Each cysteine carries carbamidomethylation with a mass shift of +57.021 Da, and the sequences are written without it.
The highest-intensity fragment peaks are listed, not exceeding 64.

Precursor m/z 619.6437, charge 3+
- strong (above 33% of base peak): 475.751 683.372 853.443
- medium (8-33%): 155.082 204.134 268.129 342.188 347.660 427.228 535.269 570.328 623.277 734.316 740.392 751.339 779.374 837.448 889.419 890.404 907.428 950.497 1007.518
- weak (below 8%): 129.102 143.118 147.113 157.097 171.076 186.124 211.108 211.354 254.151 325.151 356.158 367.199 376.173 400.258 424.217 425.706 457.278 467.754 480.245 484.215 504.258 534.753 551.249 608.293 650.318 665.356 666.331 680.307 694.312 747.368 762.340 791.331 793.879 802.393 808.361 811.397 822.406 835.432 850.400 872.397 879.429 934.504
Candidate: VGPP[Oxidation]GPSGNAGPP[Oxidation]GP[Oxidation]P[Oxidation]GPVGK
P(correct): 90%
Modifications: oxidation on P4, oxidation on P13, oxidation on P15 and oxidation on P16
Elemental formula: C80H125N23O28
Calculated mass: 1855.9064 Da
Mass error: +1.5 ppm
Share of listed intensity explained: 77%
Bonds covered: 16 of 20
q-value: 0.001
Protein: Collagen alpha-1(I) chain (Col1a1, P11087)
Position in protein: 872-892
Protein's organism: Mus musculus
Observed mass: 1855.909 Da
Residues the ladder does not order: P6-N9, P18-V19
Labelled peaks: 129.102 (a2), 147.113 (y1), 155.082 (GP internal), 157.097 (b2), 171.076 (P[Oxidation]G internal), 186.124 (y2-H2O), 204.134 (y2), 211.108 (PP[Oxidation] internal), 254.151 (b3), 268.129 (GPP[Oxidation] internal), 325.151 (GPP[Oxidation]G internal), 342.188 (y7++), 356.158 (PSGN internal), 367.199 (b4), 400.258 (y4), 424.217 (b5), 427.228 (y9++), 457.278 (y5), 475.751 (y10++), 480.245 (P[Oxidation]P[Oxidation]GPV internal), 484.215 (PSGNAG internal), 504.258 (y11++), 551.249 (PP[Oxidation]GP[Oxidation]P[Oxidation]G internal), 570.328 (y6), 683.372 (y7), 740.392 (y8), 762.340 (b9-NH3), 779.374 (b9), 793.879 (y18-NH3++), 802.393 (y18++), 822.406 (a10), 850.400 (b10), 853.443 (y9), 879.429 (y20++), 889.419 (b11-H2O), 890.404 (b11-NH3), 907.428 (b11), 950.497 (y10), 1007.518 (y11)

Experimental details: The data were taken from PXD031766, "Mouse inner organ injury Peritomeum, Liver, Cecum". The analysed material came from Mus musculus. Sample details: strain: C57BL/6J; genotype: wild type; material: peritoneum; site: distant wound; treatment: surface matrix labeling with NHS-biotin and distant injury; time: 24 hours post injury; extract: streptavidin pulldown of biotin-labeled matrix. The digest was prepared with trypsin. Tandem mass spectra were obtained on Q Exactive HF by means of HCD fragmentation.